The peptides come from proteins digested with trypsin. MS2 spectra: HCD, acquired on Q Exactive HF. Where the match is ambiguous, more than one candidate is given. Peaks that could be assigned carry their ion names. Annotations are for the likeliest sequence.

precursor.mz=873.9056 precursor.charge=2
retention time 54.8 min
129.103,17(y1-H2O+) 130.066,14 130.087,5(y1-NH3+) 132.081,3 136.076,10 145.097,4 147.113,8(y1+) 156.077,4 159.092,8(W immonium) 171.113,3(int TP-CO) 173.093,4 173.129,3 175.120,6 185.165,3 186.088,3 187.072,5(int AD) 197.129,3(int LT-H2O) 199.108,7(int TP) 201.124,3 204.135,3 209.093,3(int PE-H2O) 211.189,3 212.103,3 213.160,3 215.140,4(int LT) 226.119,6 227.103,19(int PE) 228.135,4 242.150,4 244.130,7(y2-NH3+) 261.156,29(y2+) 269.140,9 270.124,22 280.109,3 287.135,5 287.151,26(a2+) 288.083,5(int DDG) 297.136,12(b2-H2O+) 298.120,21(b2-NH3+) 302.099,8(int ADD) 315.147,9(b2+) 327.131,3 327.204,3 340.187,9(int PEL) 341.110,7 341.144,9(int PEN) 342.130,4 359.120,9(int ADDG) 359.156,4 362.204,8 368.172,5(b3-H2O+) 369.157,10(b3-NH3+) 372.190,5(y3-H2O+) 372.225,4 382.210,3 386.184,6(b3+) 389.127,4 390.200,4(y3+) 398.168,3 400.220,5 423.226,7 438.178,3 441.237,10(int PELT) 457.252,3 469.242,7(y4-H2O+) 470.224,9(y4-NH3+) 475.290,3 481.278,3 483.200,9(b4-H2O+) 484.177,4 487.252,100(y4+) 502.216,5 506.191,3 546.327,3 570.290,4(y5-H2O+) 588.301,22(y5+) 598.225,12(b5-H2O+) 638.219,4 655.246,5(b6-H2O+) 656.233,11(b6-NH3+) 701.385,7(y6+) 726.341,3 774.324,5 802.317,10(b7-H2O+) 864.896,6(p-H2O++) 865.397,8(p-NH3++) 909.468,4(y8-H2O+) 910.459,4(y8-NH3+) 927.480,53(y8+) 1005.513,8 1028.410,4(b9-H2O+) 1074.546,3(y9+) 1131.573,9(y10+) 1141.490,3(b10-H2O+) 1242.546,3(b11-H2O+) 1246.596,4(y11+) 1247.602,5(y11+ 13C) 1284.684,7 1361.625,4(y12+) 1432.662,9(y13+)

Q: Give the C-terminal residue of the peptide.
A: K, that is, lysine.

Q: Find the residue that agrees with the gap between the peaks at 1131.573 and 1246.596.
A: For a gap of 115.023, the match is aspartate (D), with residue mass 115.027.

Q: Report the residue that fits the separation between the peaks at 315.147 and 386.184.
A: Difference 71.037, in line with alanine (A) (residue mass 71.037).

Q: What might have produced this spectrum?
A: QWADDGFPELTPENK (prob. 0.99)

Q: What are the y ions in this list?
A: y1, y2, y3, y4, y5, y6, y8, y9, y10, y11, y12 and y13.